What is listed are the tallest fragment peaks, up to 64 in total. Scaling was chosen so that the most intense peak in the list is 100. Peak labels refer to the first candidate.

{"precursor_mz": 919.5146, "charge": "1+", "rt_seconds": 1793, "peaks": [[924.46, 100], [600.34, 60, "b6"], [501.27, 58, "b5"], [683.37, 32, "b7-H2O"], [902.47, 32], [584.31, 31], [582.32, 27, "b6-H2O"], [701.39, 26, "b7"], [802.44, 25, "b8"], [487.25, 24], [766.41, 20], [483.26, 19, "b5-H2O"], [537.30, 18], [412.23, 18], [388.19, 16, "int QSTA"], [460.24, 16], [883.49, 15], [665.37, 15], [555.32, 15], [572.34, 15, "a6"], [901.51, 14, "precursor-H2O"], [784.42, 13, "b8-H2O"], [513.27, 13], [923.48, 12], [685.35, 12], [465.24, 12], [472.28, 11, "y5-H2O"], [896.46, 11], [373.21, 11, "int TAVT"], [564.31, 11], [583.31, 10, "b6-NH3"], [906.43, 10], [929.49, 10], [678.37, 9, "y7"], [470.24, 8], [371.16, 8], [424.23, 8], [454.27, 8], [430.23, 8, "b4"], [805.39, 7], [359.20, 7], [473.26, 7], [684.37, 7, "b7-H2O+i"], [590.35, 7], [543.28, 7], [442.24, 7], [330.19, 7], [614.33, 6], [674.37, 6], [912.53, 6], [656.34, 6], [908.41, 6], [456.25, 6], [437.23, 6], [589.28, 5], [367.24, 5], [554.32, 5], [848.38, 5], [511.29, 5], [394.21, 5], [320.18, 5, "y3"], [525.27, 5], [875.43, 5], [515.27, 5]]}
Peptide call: IQSTAVTTV, 99%
Modified residues: none; Elemental formula: C39H70N10O15; Error: +5.6 ppm; Share of listed intensity explained: 39%; Bond coverage: 6 of 8; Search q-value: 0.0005; Source protein: Aminoacyl tRNA synthase complex-interacting multifunctional protein 1 (AIMP1, Q12904); Position in protein: 97-105; Species: Homo sapiens; Neutral mass: 918.507 Da

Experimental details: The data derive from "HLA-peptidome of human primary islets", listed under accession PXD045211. The sample originates from Homo sapiens. Islets lysed by bead beating in IGEPAL buffer; HLA-I complexes immunoprecipitated with W6/32 beads, peptides acid-eluted, 5 kDa filtered, C18 cleaned; nanoElute Aurora C18 60 min gradient on timsTOF SCP, DDA-PASEF. Recorded for this sample: material: pancreatic islets; clinical group: non-diabetic donor; treatment: none (untreated); extract: HLA class I-bound peptides (W6/32 immunoprecipitation). The peptides under study were measured in the absence of a protease digestion step. Mass spectrometer: timsTOF SCP.